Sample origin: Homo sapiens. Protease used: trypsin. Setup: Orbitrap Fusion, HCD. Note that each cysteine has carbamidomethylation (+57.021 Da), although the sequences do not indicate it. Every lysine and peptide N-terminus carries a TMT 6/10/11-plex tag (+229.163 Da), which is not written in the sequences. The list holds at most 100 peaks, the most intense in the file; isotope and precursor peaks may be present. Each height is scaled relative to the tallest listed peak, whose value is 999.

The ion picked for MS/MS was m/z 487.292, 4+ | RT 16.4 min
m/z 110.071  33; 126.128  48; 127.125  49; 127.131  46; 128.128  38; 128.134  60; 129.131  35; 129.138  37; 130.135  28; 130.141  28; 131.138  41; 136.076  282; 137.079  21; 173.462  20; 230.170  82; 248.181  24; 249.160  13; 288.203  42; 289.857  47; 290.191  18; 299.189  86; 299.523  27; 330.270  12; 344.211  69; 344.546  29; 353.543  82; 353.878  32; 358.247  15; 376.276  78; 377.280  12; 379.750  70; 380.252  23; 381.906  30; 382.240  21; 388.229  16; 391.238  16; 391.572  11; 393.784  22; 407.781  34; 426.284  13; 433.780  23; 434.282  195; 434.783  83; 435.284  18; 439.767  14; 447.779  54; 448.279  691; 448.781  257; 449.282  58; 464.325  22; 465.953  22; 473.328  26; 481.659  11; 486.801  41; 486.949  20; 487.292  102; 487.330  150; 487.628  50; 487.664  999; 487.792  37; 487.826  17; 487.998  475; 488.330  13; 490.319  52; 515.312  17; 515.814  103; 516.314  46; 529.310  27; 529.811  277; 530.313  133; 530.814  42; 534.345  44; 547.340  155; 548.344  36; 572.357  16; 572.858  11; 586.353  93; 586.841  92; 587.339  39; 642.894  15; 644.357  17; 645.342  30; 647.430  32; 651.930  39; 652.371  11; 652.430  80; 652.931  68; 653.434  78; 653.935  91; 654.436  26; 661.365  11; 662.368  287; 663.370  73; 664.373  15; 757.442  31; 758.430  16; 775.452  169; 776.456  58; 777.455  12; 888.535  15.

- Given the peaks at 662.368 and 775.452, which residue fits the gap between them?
  A gap of 113.084 fits leucine or isoleucine (L/I), residue mass 113.084.

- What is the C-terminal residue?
  K (lysine).

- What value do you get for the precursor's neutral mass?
  1945.139 Da [(m/z − 1.00728) × 4].

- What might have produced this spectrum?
  KGNHYILN(+0.98)GNK
Match confidence: 0.99
Close rivals: none found

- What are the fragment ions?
  y1 +K (376.276) | y2 +N (490.319) | y3 +G (547.340) | y4 +N(+0.98) (662.368) | y5 +L (775.452) | y5++ (388.229) | y6 +I (888.535) | b3++ +KGN (379.750) | b4++ +H (448.279) | b4+++ (299.189) | b5++ +Y (529.811) | b5+++ (353.543) | b6++ +I (586.353) | b6+++ (391.238) | b7++ +L (642.894) | y4-H2O (644.357) | y4-NH3 (645.342) | y5-NH3 (758.430) | b4-NH3++ (439.767) | precursor++++ (487.292) | Imm-H (110.071) | Imm-Y (136.076) | intact tag (230.170) | tag reporter (126.128) | tag reporter (127.125) | tag reporter (127.131) | tag reporter (128.128) | tag reporter (128.134) | tag reporter (129.131) | tag reporter (129.138) | tag reporter (130.135) | tag reporter (130.141) | tag reporter (131.138) | Imm-Y iso1 (137.079) | b4+++ iso1 (299.523) | b5+++ iso1 (353.878) | y1 iso1 (377.280) | b3++ iso1 (380.252) | b6+++ iso1 (391.572) | b4++ iso1 (448.781) | b4++ iso2 (449.282) | b5++ iso1 (530.313) | b5++ iso2 (530.814) | y3 iso1 (548.344) | y4 iso1 (663.370) | y4 iso2 (664.373) | y5 iso1 (776.456) | y5 iso2 (777.455)